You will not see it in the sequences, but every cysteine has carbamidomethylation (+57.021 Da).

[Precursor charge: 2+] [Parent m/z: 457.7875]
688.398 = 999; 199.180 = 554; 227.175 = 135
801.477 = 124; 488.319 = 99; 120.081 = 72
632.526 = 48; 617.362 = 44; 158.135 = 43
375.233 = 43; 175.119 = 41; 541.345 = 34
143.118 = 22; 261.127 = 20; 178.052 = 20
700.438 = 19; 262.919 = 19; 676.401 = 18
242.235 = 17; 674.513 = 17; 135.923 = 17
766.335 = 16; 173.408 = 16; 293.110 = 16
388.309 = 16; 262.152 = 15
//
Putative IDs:
- LIAELLSR (tentative)
- ILAEILSR (tentative)
The sequence fits with Ile and with Leu.
Measured neutral mass: 913.560 Da
What each peak is (first sequence): y1 = 175.119 | a2 = 199.180 | b2 = 227.175 | y2 = 262.152 | y3 = 375.233 | y4 = 488.319 | y5 = 617.362 | y6 = 688.398 | y7 = 801.477

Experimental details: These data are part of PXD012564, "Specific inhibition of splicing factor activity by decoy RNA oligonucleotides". organism=Homo sapiens. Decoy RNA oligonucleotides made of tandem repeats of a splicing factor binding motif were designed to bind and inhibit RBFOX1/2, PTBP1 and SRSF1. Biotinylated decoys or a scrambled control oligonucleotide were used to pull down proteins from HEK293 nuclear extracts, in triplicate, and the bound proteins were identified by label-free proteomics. Digestion: trypsin. Mass spectrometer used: Q Exactive. Processing: isotope clusters collapsed and converted to charge 1; other peaks left as measured.